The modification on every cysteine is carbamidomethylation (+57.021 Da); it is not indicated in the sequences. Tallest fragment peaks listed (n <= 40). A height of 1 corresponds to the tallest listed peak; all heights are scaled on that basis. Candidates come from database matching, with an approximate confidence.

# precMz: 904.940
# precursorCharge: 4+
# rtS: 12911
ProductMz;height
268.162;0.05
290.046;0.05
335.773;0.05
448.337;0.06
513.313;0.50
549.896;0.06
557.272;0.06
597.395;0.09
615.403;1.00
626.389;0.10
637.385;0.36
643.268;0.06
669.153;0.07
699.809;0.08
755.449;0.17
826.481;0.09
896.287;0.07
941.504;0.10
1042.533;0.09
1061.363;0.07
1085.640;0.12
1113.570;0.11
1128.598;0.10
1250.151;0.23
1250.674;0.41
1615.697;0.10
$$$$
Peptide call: LVDPSGDMLNEQWEIYATEVVNATDAELPAAVR, 0.60
Measured neutral mass: 3615.731 Da
Fragment matches: 513.313 y(5) | 557.272 internal QWEI | 626.389 y(6) | 755.449 y(7) | 826.481 y(8) | 941.504 y(9) | 1042.533 y(10) | 1113.570 y(11)

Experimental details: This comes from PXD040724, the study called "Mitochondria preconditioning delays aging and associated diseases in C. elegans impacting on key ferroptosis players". The sample analysed here came from Caenorhabditis elegans. Experimental condition: material: whole worms; extract: tryptic digest of worm lysate. The digestion used trypsin. Instrument = Q Exactive.